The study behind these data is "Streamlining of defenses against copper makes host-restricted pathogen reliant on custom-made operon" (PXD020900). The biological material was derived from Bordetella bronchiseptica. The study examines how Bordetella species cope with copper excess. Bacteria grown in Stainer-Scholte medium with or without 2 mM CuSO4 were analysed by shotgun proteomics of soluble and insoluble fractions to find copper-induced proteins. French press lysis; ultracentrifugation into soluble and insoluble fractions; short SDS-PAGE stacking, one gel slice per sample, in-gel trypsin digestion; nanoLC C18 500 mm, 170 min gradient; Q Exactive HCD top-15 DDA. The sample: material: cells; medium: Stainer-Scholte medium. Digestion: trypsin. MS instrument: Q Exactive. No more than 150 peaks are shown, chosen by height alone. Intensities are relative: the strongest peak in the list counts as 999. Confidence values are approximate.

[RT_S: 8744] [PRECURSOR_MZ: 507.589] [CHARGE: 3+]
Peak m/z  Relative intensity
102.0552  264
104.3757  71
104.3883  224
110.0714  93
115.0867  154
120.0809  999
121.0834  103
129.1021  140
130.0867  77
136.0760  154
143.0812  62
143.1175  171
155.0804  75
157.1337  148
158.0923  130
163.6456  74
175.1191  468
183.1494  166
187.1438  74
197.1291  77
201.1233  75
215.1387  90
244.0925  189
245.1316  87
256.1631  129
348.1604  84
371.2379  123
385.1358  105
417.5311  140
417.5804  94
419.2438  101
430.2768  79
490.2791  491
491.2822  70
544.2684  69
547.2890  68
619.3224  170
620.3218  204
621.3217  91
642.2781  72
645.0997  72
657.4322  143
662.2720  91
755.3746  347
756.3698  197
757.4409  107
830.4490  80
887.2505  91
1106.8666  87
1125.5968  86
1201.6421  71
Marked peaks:
m/z 175.1191: y1+ +R
m/z 419.2438: y3+ +ML
m/z 490.2791: y4+ +A
m/z 619.3224: y5+ +E
m/z 215.1387: b2+ +LT
m/z 371.2379: b3+ +R
m/z 755.3746: b7+
m/z 158.0923: y1-NH3+
m/z 197.1291: b2-H2O+
m/z 187.1438: a2+
m/z 155.0804: internal-PG
m/z 245.1316: internal-ML
m/z 385.1358: internal-PGDD
m/z 102.0552: imm. E
m/z 120.0809: imm. F
m/z 121.0834: imm. F isotope
m/z 491.2822: y4+ isotope
Putative peptide: LTRPGDDFEAMLR
Probability correct: 0.99
Mods: none
Elemental formula: C65H105N19O21S
Calculated monoisotopic mass: 1519.7453 Da
Matched intensity: 49%
Protein match: TldD/PmbA family protein (L490_4180, A0ABR4RII5)
Observed mass: 1519.745 Da
Order not shown by the fragments: L1-T2, P4-D7, M11-L12